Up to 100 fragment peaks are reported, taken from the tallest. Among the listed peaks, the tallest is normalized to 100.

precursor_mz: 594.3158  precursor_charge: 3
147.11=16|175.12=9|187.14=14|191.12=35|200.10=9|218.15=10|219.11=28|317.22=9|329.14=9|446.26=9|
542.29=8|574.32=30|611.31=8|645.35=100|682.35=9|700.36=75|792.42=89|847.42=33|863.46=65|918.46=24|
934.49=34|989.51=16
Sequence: DKVAGASAFAAFAQEVAK
Chance of being right: 99%
Mods: none; Elemental formula: C80H125N21O25; Monoisotopic mass: 1779.9155 Da; Mass error: +5.6 ppm; Intensity explained: 96%; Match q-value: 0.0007; Precursor neutral mass: 1779.926 Da
Annotation: 147.11 (y1), 218.15 (y2), 317.22 (y3), 446.26 (y4), 574.32 (y5), 645.35 (y6), 792.42 (y7), 863.46 (y8), 934.49 (y9), 542.29 (b6), 700.36 (b8), 847.42 (b9), 918.46 (b10), 989.51 (b11), 611.31 (b7-H2O), 682.35 (b8-H2O), 191.12 (internal AF-CO), 200.10 (internal AQ), 219.11 (internal AF), 329.14 (internal AQE)

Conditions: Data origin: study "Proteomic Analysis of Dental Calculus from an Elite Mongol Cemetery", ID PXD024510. Shotgun palaeoproteomics of ancient human dental calculus from Mongol-era elite individuals in permafrost burials was used to detect dietary proteins, especially milk proteins from yak, horse, cattle and sheep/goat. Calculus from 11 adult individuals was analysed, one run per individual, with no experimental groups. The sample: organism: Homo sapiens; material: dental calculus (archaeological); extract: SP3 protein extraction, trypsin digest. Digestion protease: trypsin.